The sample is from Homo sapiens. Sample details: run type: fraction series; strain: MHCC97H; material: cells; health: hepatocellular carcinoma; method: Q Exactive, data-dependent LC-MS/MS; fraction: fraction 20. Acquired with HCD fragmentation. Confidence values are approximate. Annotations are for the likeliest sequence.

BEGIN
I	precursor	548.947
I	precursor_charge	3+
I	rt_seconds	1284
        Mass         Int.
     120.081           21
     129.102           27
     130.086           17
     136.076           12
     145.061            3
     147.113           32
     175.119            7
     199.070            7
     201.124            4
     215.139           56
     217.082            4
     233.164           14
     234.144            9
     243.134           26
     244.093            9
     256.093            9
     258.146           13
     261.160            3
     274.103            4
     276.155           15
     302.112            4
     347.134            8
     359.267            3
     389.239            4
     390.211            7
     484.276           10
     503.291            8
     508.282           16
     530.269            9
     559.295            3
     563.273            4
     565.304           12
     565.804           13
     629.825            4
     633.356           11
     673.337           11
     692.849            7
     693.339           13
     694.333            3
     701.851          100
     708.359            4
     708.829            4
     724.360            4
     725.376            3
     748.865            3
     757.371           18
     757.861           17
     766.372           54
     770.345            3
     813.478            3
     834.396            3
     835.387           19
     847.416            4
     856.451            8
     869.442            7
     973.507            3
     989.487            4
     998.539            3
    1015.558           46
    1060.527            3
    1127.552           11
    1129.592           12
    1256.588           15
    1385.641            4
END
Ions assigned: 147.11 is y1+ +K, 276.16 is y2+ +E, 389.24 is y3+ +L, 633.36 is y5+ +PF, 1015.56 is y8+ +PER, 508.28 is y8++, 1129.59 is y9+ +N, 565.30 is y9++, 629.83 is y10++ +E, 673.34 is y11++ +S, 701.85 is y12++ +G, 766.37 is y13++ +E, 243.13 is b2+ +IE, 1256.59 is b11+, 129.10 is y1-H2O+, 130.09 is y1-NH3+, 258.15 is y2-H2O+, 998.54 is y8-NH3+, 692.85 is y12-H2O++, 693.34 is y12-NH3++, 757.37 is y13-H2O++, 757.86 is y13-NH3++, 215.14 is a2+, 145.06 is int(GS), 199.07 is int(SE-H2O), 217.08 is int(SE), 233.16 is int(FL-CO), 244.09 is int(EN), 256.09 is int(EGS-H2O), 261.16 is int(FL), 274.10 is int(EGS), 530.27 is int(ERPF), 120.08 is imm(F), 565.80 is y9++ iso1
Best hit: IEGSENPERPFLEK
Confidence: 99%
Next best: none close
Theoretical neutral mass: 1643.8155 Da; Bonds covered: 10 of 13; Protein match: Cyclin-T1 (CCNT1, O60563); Residues: 441-454; Protein's organism: Homo sapiens; Neutral mass: 1643.819 Da; Stretches of unproven order: P7-R9, P10-F11